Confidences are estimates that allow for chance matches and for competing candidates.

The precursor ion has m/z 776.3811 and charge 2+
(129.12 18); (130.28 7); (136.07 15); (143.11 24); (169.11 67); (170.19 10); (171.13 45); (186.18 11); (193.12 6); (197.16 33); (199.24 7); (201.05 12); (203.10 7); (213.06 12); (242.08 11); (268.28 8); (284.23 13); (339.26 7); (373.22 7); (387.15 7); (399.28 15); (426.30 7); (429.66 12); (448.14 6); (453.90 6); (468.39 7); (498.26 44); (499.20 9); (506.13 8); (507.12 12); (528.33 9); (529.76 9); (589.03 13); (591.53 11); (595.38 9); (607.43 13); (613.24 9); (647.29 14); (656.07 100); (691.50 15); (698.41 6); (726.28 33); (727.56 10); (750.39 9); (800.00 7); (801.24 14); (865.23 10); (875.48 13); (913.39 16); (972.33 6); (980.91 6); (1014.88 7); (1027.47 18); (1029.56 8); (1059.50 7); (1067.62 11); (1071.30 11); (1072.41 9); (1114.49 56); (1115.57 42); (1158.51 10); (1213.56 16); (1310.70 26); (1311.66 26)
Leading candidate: GLAPVSDADLDHWR
Est. probability: 0.99
Chemical formula: C68H102N20O22; Calculated monoisotopic mass: 1550.7478 Da; Share of listed intensity explained: 48%; Backbone bonds with an ion: 8 of 13; Organism: Mycolicibacterium smegmatis; Precursor neutral mass: 1550.748 Da; Order not shown by the fragments: G1-L2, D7-D9, H12-R14
Peak identities: 656.07 y11++; 1114.49 y9; 171.13 b2; 498.26 y3; 1115.57 y9 isotope; 726.28 y5; 1310.70 y11; 1311.66 y11 isotope; 143.11 a2; 1027.47 y8; 1213.56 y10; 691.50 y12++; 607.43 y10++; 242.08 b3; 499.20 y3 isotope; 613.24 y4; 339.26 b4

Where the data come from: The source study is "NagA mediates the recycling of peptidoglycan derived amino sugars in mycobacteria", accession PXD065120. Sample organism: Mycolicibacterium smegmatis. Sample conditions: material: whole cells; medium: Middlebrook 7H9; time: mid-exponential phase (OD600 0.8); genotype: wild type. Proteins were subjected to digestion with trypsin. Data were collected on Orbitrap Fusion. The fragment scans are low resolution (about ±0.5 m/z).